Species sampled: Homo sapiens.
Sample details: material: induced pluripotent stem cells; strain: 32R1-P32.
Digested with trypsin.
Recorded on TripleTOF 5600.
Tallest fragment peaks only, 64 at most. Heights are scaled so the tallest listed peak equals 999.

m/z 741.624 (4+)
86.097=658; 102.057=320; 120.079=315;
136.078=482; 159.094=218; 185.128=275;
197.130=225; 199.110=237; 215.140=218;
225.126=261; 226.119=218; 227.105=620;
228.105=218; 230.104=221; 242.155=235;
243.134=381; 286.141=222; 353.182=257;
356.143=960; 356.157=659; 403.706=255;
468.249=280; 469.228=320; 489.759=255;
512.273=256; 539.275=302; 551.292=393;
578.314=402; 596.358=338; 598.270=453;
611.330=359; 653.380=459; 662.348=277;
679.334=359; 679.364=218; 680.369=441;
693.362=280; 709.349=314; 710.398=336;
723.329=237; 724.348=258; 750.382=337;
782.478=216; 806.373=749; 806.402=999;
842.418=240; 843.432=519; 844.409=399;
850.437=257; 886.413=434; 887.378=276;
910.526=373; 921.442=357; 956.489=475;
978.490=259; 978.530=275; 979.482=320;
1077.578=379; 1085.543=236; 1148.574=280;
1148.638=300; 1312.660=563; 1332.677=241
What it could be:
1) GPAPELQGVEVALAPEELELDPMAMTQK [90%]
Mods: none
Formula: C129H211N31O44S2
Monoisotopic mass: 2962.4668 Da
Intensity explained: 25%
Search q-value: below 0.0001
Protein's organism: Homo sapiens
Neutral mass: 2962.467 Da
Fragment matches:
imm L/I: 86.097
imm E: 102.057
b3: 226.119
internal GVE: 286.141
y7^2: 403.706
internal PELQ: 468.249
b7: 693.362
y6: 709.349
b8: 750.382
y7: 806.402
y8: 921.442
b10: 978.490
b11: 1077.578
b12: 1148.574
y24-17^2: 1312.660